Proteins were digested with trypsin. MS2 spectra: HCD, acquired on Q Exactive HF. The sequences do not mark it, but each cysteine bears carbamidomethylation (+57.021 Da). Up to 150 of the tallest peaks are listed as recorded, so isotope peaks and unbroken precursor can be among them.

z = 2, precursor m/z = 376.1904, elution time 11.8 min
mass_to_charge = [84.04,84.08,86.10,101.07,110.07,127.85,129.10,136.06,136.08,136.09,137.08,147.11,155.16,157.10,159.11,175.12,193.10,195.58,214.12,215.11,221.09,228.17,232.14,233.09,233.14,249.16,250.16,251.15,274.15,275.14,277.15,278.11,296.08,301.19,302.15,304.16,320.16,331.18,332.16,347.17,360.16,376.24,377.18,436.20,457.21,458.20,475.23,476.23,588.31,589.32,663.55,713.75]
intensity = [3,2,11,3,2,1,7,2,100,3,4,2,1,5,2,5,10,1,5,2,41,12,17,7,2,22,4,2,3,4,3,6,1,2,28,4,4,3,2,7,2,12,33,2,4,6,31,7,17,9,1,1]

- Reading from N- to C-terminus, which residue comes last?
  Arginine, i.e. R.

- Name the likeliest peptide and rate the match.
  #1 YGVAEGR [very likely, 90%]

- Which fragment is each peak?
  84.04 E-H2O immonium, 129.10 internal-GV-CO, 136.08 Y immonium, 137.08 Y immonium 13C, 157.10 internal-GV, 175.12 y1, 193.10 a2, 215.11 y2-NH3, 221.09 b2, 232.14 y2, 233.14 y2 13C, 302.15 b3-H2O, 320.16 b3, 588.31 y6

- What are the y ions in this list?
  y1, y2 and y6.